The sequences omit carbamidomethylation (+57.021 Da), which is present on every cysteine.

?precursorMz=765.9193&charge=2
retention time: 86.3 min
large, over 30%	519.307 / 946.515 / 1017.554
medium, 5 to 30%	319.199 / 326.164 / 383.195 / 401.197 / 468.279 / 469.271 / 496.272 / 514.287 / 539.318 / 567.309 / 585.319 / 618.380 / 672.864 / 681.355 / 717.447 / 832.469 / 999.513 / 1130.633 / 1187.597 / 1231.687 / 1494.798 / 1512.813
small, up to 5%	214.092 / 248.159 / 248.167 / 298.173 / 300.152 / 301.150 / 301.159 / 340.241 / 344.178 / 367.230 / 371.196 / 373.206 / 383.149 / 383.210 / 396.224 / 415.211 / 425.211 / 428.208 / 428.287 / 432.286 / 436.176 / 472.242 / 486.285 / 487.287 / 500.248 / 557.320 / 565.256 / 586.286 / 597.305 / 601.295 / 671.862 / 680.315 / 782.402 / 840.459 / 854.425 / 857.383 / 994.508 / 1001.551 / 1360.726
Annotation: 248.16 y2 | 300.15 b3 | 319.20 y3 | 344.18 int(LET) | 373.21 a4 | 383.20 b4-H2O | 401.20 b4 | 428.21 int(NDVV) | 432.29 y4 | 496.27 b5-H2O | 514.29 b5 | 519.31 y5 | 557.32 y11-NH3++ | 567.31 b6-H2O | 585.32 b6 | 618.38 y6 | 671.86 y13-H2O++ | 681.36 b7-H2O | 717.45 y7 | 832.47 y8 | 946.52 y9 | 994.51 b10-H2O | 1017.55 y10 | 1130.63 y11 | 1231.69 y12 | 1360.73 y13
Sequences that fit:
1) GLETIANDVVSLATK | 0.99
Modifications: none
Molecular formula: C66H115N17O24
Monoisotopic mass: 1529.8301 Da
Share of listed intensity explained: 70%
Bond coverage: 12 of 14
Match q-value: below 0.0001
From protein: Dihydrolipoyllysine-residue acetyltransferase component of pyruvate dehydrogenase complex (DLAT, P11180)
Location: 533-547
Neutral mass: 1529.824 Da

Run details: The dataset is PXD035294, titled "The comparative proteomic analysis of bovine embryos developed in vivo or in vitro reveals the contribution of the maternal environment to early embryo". The specimen is from Bos taurus. The study compares the proteome of bovine embryos developed in vivo (recovered from superovulated, inseminated donors) with embryos produced in vitro, to assess the maternal contribution to early development. Pools of 4 grade-1 embryos at five stages (4-6 cell, 8-12 cell, morula, compact morula, blastocyst) were analysed by label-free quantitative nanoLC-MS/MS, with 3-4 pools per origin and stage. Protein cleavage by trypsin. Source instrument: timsTOF.